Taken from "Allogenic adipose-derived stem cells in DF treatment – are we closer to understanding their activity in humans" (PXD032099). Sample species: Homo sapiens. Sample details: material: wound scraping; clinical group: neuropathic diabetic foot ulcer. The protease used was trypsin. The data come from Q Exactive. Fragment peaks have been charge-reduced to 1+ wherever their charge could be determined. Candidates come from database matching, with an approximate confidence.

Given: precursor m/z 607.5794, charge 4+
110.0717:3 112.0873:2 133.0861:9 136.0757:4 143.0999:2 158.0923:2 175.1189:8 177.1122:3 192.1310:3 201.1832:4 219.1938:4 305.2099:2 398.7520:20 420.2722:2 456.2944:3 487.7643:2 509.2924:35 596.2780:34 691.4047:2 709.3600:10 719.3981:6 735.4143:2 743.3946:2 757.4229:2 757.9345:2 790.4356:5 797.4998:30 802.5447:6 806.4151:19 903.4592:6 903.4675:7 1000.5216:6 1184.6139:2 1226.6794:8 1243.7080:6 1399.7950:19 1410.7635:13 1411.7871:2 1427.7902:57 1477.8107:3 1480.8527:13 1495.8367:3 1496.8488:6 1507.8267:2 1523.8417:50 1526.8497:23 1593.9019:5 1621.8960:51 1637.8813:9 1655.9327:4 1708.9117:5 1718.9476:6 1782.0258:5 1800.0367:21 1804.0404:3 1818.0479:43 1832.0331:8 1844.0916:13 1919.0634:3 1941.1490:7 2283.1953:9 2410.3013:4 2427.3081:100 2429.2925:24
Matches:
#1 (itraq8)-REEAPSLRP(ox)APPPISGGGYR 75%
#2 other 25%
Measured neutral mass: 2426.288 Da
Peaks accounted for:
112.0873: imm. R-NH3
136.0757: imm. Y
158.0923: y1-NH3
175.1189: y1
305.2099: intact tag
487.7643: b6^2+
596.2780: y6
691.4047: a3
709.3600: y7
719.3981: b3
790.4356: b4
806.4151: y8
903.4675: y9
1000.5216: y10
1184.6139: y12
1226.6794: b8-NH3
1243.7080: b8
1399.7950: a10
1410.7635: b10-NH3
1427.7902: b10
1507.8267: b11-NH3
1593.9019: a12
1621.8960: b12
1637.8813: y16
1708.9117: y17
1718.9476: b13
1804.0404: a14
1832.0331: b14
1919.0634: b15
2427.3081: prec